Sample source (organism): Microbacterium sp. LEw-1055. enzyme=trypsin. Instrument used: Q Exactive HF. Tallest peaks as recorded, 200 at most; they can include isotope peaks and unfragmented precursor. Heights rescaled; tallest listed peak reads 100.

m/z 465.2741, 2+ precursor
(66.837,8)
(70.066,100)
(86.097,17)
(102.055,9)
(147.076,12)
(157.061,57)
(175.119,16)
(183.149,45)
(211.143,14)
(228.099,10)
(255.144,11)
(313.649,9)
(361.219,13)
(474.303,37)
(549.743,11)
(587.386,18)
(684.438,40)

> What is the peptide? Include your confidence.
SSAPLLSVR [0.90]

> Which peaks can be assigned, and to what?
70.066 is imm. P, 86.097 is imm. L/I, 147.076 is a_2, 157.061 is b_2-H2O, 175.119 is y_1, 183.149 is internal-PL-CO, 211.143 is internal-PL, 228.099 is b_3-H2O, 361.219 is y_3, 474.303 is y_4, 587.386 is y_5, 684.438 is y_6

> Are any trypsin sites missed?
It has none.